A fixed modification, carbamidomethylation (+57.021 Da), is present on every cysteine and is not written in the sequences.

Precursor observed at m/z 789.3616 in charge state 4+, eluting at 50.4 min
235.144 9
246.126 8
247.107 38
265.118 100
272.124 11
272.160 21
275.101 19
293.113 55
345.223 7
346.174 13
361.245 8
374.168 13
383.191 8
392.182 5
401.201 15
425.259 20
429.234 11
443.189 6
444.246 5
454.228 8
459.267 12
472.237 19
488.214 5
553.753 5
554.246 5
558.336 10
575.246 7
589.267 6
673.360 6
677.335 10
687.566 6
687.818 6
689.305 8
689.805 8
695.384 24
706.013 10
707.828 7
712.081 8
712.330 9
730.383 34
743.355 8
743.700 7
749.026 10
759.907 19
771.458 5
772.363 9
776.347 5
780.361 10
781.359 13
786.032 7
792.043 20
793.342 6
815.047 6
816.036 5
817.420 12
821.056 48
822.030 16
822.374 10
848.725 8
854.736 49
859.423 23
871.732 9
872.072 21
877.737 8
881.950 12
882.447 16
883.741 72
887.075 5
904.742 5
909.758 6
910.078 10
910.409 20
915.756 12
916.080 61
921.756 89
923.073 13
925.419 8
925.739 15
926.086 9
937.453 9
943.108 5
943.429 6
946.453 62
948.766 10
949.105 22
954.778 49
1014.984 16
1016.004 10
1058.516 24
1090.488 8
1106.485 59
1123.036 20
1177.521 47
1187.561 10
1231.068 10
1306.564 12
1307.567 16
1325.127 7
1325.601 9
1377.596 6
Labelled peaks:
a2	265.118
b2-H2O	275.101
b2	293.113
b3-H2O	374.168
b3	392.182
y3	425.259
y7-NH3++	454.228
b4-H2O	488.214
b5-H2O	575.246
y11++	695.384
y17+++	706.013
y18+++	749.026
y12++	759.907
y19+++	792.043
y13++	817.420
y20+++	821.056
y21+++	854.736
y14++	881.950
y14++ M+1	882.447
y22+++	883.741
y23+++	921.756
y15-H2O++	937.453
y15++	946.453
y24+++	954.778
y16++	1014.984
y17++	1058.516
y18++	1123.036
y19++	1187.561
y20++	1231.068
y22++	1325.127
Candidate: EYVNSTSEESHEEDEIRPVQQQDLHR (very high)
Elemental formula: C130H200N40O52; Precursor mass error: -2.0 ppm; Explained intensity: 49%; Order not fixed by the main ion series: E1-Y2, I16-D23, L24-R26

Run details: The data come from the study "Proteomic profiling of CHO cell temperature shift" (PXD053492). Sample organism: Cricetulus griseus. Conditions of this sample: strain: CHO-K1 (monoclonal antibody producing); material: cells; medium: SFM-II; treatment: temperature shift to 31 °C. Digestion protease: trypsin. Peptides were fragmented with HCD and the spectra were recorded on Orbitrap Eclipse.